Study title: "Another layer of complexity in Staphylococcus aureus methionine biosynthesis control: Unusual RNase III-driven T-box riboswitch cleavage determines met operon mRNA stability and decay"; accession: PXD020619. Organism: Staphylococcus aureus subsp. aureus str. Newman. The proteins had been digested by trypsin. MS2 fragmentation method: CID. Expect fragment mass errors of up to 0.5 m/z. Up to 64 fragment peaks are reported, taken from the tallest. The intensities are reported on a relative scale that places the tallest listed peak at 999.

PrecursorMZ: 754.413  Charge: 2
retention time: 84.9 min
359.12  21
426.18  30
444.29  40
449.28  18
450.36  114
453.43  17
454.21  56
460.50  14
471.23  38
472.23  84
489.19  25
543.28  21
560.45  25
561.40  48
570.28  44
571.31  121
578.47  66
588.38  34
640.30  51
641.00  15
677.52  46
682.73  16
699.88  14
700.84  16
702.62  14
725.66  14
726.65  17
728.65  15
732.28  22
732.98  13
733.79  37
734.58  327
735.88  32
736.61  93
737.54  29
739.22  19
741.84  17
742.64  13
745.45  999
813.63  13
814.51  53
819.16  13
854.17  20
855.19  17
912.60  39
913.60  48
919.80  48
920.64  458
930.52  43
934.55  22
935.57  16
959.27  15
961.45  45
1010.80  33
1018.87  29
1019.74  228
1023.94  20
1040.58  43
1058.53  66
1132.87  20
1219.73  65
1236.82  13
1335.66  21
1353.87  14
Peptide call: QC(+57.02)SIVWGVQPVVK(+8.01) (very strong, 99%)
Modified residues: carbamidomethylation on C2 and a heavy SILAC label on K13 | Chemical formula: C62[13C]6H110N16[15N]2O18S | Intensity explained: 75% | Bonds covered: 8 of 12 | Source protein: Pyruvate kinase (pyk, Q99TG5) | Position in protein: 409-421
Matched peaks: [(359.12, "b3-NH3"), (450.36, "y4"), (471.23, "b4-H2O"), (472.23, "b4-NH3"), (489.19, "b4"), (561.40, "y5-NH3"), (570.28, "b5-H2O"), (571.31, "b5-NH3"), (578.47, "y5"), (588.38, "b5"), (677.52, "y6"), (734.58, "y7"), (745.45, "parent-H2O++"), (814.51, "b7-NH3"), (912.60, "b8-H2O"), (913.60, "b8-NH3"), (920.64, "y8"), (930.52, "b8"), (1019.74, "y9"), (1040.58, "b9-H2O"), (1058.53, "b9"), (1132.87, "y10"), (1219.73, "y11")]